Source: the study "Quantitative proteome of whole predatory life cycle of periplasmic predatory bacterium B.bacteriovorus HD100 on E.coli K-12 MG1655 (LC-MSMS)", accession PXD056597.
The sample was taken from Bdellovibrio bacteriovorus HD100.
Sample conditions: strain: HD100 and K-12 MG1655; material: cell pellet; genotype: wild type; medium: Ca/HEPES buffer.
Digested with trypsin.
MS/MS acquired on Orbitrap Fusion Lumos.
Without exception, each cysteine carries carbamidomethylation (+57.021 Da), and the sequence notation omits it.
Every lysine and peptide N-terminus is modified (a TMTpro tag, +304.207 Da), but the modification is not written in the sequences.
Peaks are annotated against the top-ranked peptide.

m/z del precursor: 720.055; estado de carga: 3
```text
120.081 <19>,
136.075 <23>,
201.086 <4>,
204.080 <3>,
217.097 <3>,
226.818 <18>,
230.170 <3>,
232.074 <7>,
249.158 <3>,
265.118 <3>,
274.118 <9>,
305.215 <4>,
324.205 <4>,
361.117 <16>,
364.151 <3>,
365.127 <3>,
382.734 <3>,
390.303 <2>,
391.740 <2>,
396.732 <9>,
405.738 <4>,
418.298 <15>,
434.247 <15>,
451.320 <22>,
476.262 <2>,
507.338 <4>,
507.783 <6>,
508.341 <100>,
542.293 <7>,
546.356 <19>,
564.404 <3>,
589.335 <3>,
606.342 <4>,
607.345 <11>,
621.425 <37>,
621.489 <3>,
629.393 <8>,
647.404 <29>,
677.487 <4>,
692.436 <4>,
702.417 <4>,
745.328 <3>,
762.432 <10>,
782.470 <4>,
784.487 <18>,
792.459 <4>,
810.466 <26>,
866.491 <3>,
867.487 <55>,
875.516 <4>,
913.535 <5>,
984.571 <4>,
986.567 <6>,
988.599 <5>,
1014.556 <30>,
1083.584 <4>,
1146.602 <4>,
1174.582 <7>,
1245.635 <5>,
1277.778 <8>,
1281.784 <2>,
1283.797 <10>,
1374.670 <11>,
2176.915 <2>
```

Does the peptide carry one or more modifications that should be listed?
No, there is none to report.

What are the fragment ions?
m/z 451.320: y1 +K
m/z 508.341: y2 +G
m/z 621.425: y3 +L
m/z 784.487: y4 +Y
m/z 913.535: y5 +E
m/z 984.571: y6 +A
m/z 418.298: b1 +I
m/z 546.356: b2 +Q
m/z 647.404: b3 +T
m/z 810.466: b4 +Y
m/z 867.487: b5 +G
m/z 1014.556: b6 +F
m/z 1174.582: b7 +C
m/z 1245.635: b8 +A
m/z 1374.670: b9 +E
m/z 629.393: b3-H2O
m/z 792.459: b4-H2O
m/z 390.303: a1
m/z 782.470: a4
m/z 986.567: a6
m/z 201.086: internal-AE
m/z 204.080: internal-CA-CO
m/z 232.074: internal-CA
m/z 265.118: internal-TY
m/z 361.117: internal-CAE
m/z 364.151: internal-AEY
m/z 365.127: internal-GFC
m/z 120.081: immonium F
m/z 136.075: immonium Y
m/z 305.215: tag ion

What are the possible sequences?
1. IQTYGFCAEYLGK (99%)
Probable second peptide in the scan: GTLADILK [z=2] - y2 564.404, y3 677.487, b5 762.432, b6 875.516, b7 988.599